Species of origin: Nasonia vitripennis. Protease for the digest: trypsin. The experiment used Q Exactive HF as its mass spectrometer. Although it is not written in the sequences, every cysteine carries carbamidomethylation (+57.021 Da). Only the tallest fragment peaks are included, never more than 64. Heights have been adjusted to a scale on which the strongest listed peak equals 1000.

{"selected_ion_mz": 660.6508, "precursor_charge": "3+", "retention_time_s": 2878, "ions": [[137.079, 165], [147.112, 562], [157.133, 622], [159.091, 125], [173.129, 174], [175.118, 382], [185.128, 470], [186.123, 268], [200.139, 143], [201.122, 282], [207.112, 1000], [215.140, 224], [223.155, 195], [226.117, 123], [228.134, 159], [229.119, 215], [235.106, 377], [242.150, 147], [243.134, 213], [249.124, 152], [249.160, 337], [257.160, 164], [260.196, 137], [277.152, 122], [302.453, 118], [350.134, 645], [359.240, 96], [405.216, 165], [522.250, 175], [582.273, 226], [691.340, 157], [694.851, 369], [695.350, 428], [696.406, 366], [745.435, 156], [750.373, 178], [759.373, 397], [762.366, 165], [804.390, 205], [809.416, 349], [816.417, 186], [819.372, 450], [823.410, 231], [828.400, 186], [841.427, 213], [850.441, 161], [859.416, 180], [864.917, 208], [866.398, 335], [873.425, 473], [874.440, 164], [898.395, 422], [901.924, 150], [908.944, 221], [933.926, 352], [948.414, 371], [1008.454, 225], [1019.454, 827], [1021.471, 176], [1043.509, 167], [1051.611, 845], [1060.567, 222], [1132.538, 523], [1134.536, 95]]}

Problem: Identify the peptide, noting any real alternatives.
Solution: YADLEAGKIAEGNCEALR (90%)

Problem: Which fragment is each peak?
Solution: 175.118 = y1, 207.112 = a2, 235.106 = b2, 257.160 = int. AGK, 350.134 = b3, 359.240 = y3, 694.851 = y13 2+, 750.373 = y14-H2O 2+, 759.373 = y14 2+, 819.372 = y7, 864.917 = y16-NH3 2+, 873.425 = y16 2+, 908.944 = y17 2+, 948.414 = y8, 1019.454 = y9, 1132.538 = y10
Probable co-eluting peptide: AHIMEIQVNGGTIEDKVK, charge 3, m/z 661.35; its peaks: 147.112 = y1, 582.273 = b5, 695.350 = b6, 823.410 = b7, 1060.567 = y10